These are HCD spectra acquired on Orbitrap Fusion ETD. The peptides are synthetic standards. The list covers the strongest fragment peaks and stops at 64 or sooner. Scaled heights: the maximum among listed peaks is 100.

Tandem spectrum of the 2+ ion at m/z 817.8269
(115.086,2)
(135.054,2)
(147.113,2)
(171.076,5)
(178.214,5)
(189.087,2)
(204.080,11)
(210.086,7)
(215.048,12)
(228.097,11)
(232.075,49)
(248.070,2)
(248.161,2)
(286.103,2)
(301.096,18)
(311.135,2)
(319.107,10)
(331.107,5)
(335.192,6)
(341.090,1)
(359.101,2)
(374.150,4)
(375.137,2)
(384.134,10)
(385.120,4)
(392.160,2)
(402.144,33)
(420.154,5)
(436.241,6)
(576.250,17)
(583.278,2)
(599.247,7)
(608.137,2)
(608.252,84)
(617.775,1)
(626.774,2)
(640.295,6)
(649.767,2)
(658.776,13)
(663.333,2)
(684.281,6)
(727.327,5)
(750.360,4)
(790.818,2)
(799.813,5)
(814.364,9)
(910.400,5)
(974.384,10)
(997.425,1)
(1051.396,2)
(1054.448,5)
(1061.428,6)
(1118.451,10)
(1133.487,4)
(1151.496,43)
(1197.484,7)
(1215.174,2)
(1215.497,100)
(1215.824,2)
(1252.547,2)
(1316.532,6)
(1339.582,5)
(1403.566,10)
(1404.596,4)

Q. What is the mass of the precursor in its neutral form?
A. 1633.639 Da, calculated as (m/z − 1.00728) × 2.

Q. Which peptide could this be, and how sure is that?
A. AC[+57.0215]STPGSC[+57.0215]SSGM[+15.9949]TSTK 99%

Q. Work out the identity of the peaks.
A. y(1)+ = 147.113 | y(2)+ = 248.161 | y(3)+ = 335.192 | y(4)+ = 436.241 | y(5)+ = 583.278 | y(6)+ = 640.295 | y(7)+ = 727.327 | y(8)+ = 814.364 | y(9)+ = 974.384 | y(10)+ = 1061.428 | y(11)+ = 1118.451 | y(12)+ = 1215.497 | y(12)++ = 608.252 | y(13)+ = 1316.532 | y(13)++ = 658.776 | y(14)+ = 1403.566 | b(2)+ = 232.075 | b(3)+ = 319.107 | b(4)+ = 420.154 | y(7)-CH4SO+ = 663.333 | y(8)-CH4SO+ = 750.360 | y(9)-CH4SO+ = 910.400 | y(10)-CH4SO+ = 997.425 | y(11)-CH4SO+ = 1054.448 | y(12)-CH4SO+ = 1151.496 | y(12)-H2O+ = 1197.484 | y(12)-CH4SO++ = 576.250 | y(12)-H2O++ = 599.247 | y(13)-CH4SO+ = 1252.547 | y(13)-CH4SO++ = 626.774 | y(13)-H2O++ = 649.767 | y(14)-CH4SO+ = 1339.582 | b(3)-H2O+ = 301.096 | b(4)-H2O+ = 402.144 | a(2)+ = 204.080 | a(4)+ = 392.160 | ST-H2O internal = 171.076 | ST internal = 189.087 | C[+57.0215]S internal = 248.070

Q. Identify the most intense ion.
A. The peak at m/z 1215.497 is the ion y(12)+, which here means the last 12 residues (PGSCSSGMTSTK), charge 1+.

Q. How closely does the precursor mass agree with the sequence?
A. +0.6 ppm, based on a calculated m/z of 817.8264.

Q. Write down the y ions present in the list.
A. y1, y2, y3, y4, y5, y6, y7, y8, y9, y10, y11, y12, y13 and y14.

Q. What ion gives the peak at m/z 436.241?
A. m/z: 436.241 | Ion: y(4)+ | Description: the last 4 residues (TSTK), charge 1+